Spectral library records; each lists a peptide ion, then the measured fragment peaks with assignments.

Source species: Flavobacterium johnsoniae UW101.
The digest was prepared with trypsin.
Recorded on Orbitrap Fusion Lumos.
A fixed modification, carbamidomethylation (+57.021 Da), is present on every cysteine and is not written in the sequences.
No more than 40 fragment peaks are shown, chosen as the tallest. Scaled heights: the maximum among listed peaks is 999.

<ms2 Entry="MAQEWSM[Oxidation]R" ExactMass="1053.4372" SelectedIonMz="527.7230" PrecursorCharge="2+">
<mz>101.070 104.052 129.101 130.068 136.075 147.112 159.091 175.089 175.118 183.076 200.102 203.084 241.081 258.107 289.622 298.136 310.175 322.153 329.145 331.142 345.187 385.681 409.185 417.680 444.685 531.265 595.263 642.296 660.307 706.294 715.371 724.305 743.365 771.339 788.365 835.338 842.375 852.362 859.401 923.399</mz>
<rel>500 617 111 284 200 110 241 923 211 87 207 386 106 225 86 109 130 139 99 249 301 290 633 516 97 867 741 87 999 102 82 851 223 333 907 219 98 507 596 410</rel>
<ann>"imm. Q" "imm. M" "" "" "" "" "imm. W" "a2" "y1" "" "int(AQ)" "b2" "" "int(QE)" "y4-NH3^2" "y4^2" "" "y2" "int(AQE)" "b3" "y3-CH4SO" "" "y3" "y6-H2O^2" "" "y4-CH4SO" "y4" "" "y5-CH4SO" "y5-H2O" "" "y5" "" "" "y6-CH4SO" "y6-NH3" "" "y6" "y7-CH4SO" "y7"</ann>
</ms2>
Reliability: confident

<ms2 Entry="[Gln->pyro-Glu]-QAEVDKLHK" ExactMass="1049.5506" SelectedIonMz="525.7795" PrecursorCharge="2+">
<mz>102.054 110.070 120.080 129.101 130.085 147.112 155.080 156.076 175.118 183.076 185.164 203.120 226.117 244.128 251.149 266.160 284.170 312.118 361.220 370.225 383.191 397.254 411.186 462.159 467.755 494.271 504.192 516.775 517.197 622.365 640.375 675.376 739.442 749.378 767.389 776.421 876.451 904.447 922.457 923.472</mz>
<rel>198 362 349 999 397 720 236 132 170 226 218 180 142 167 151 288 464 489 144 136 211 261 168 156 167 178 159 505 141 241 761 303 313 388 454 274 321 478 383 153</rel>
<ann>"imm. E" "imm. H" "" "y1-H2O" "y1-NH3" "y1" "a2" "" "" "b2" "" "" "" "int(DK)" "int(LH)" "y2-H2O" "y2" "b3" "y6-H2O^2" "y6^2" "a4" "y3" "b4" "" "" "int(DKLH)" "" "precursor-H2O^2" "" "y5-H2O" "y5" "" "y6" "b7-H2O" "b7" "" "a8" "b8" "" ""</ann>
</ms2>
Reliability: confident

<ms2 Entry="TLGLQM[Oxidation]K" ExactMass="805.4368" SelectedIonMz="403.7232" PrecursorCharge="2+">
<mz>101.070 129.101 142.122 143.117 147.112 169.133 171.112 187.143 212.102 212.138 215.138 230.112 230.149 272.159 276.099 276.136 294.147 299.170 340.196 341.180 358.207 382.207 422.204 446.204 471.290 493.274 501.288 511.285 528.311 535.287 592.309 641.394 705.390</mz>
<rel>115 37 26 79 17 11 34 999 18 11 81 14 58 22 18 20 123 85 33 74 33 19 24 19 26 18 18 23 402 26 263 36 20</rel>
<ann>"imm. Q" "y1-H2O" "" "int(LG-CO)" "y1" "" "int(LG)" "a2" "" "" "b2" "" "y2-CH4SO" "b3" "int(QM[Oxidation])" "y2-H2O" "y2" "int(GLQ)" "" "" "y3-CH4SO" "" "y3" "int(GLQM[Oxidation])" "y4-CH4SO" "" "" "" "y5-CH4SO" "y4" "y5" "y6-CH4SO" "y6"</ann>
</ms2>
Reliability: confident